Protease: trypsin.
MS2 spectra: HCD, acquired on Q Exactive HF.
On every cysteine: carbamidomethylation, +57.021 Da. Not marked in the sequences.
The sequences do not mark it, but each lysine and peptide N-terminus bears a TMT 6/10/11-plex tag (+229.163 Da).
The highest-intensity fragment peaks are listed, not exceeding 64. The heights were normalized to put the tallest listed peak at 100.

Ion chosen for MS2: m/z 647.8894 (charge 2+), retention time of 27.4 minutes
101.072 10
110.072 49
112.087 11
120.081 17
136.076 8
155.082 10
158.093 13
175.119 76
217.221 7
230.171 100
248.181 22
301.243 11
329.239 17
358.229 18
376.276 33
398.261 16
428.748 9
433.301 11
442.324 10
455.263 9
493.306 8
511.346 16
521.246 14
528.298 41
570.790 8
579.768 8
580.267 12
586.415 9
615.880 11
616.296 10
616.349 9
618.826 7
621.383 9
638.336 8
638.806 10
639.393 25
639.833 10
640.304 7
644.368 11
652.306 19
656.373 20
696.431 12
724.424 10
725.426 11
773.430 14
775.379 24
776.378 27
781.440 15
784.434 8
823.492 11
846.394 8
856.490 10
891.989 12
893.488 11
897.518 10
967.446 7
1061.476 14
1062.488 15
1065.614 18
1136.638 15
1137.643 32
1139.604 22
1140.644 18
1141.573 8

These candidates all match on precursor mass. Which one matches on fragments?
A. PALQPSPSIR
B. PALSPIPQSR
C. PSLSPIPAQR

PALQPSPSIR, labeled A. b and y ions matched: 7 for A, 5 for B and 1 for C.

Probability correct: 99%
Fragment matches:
ion	m/z
imm(Q)	101.072
imm(R-NH3)	112.087
y(1)-NH3	158.093
y(1)	175.119
whole tag	230.171
b(2)	398.261
y(4)-NH3	455.263
b(3)	511.346
y(6)	656.373
y(7)	784.434
b(6)	823.492
y(8)	897.518